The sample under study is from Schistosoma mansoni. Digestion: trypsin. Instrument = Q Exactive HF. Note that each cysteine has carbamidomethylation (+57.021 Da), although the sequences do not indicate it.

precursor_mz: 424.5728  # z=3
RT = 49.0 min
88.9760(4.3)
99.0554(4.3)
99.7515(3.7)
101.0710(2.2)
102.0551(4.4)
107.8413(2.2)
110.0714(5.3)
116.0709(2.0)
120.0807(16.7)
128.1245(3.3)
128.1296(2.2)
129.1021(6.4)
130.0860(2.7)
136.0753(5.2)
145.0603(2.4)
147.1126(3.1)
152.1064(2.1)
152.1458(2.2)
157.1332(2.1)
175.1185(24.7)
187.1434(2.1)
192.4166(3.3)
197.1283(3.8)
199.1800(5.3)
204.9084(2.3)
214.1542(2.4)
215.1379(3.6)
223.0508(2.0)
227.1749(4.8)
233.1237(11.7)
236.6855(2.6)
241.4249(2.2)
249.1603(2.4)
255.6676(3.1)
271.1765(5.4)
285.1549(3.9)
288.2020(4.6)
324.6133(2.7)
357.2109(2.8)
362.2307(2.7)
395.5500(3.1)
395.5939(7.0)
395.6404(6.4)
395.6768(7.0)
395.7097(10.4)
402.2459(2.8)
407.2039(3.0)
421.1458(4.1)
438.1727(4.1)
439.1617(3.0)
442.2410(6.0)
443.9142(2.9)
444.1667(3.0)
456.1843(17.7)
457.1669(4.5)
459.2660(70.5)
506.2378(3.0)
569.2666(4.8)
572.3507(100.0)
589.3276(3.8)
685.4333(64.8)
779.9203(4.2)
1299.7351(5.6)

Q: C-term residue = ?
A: The residue is arginine (R).

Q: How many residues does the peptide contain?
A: 13 residues.

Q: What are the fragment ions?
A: y1 at 175.1185, y2 at 288.2020, y3 at 402.2459, y4 at 459.2660, y5 at 572.3507, y6 at 685.4333, b2 at 145.0603, y2-NH3 at 271.1765, y4-NH3 at 442.2410, b6-H2O at 456.1843, b6-NH3 at 457.1669, b7-H2O at 569.2666, internal TL-CO at 187.1434, internal TL-H2O at 197.1283, internal LI-CO at 199.1800, internal TL at 215.1379, internal LI at 227.1749, internal IGN at 285.1549

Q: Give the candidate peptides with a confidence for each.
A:
  GSGGNTLIIGNLR | 99%

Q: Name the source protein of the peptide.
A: Basement membrane-specific heparan sulfate proteoglycan core protein (A0A5K4F322), residues 3699 to 3711; number of other genes with the same peptide: 1.

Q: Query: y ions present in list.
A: y1, y2, y3, y4, y5 and y6.

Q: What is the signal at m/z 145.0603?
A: It is b2 at m/z 145.0603: the first 2 residues (GS), charge 1+.

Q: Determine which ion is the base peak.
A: m/z 572.3507 is identified as y5, representing the last 5 residues (IGNLR), charge 1+.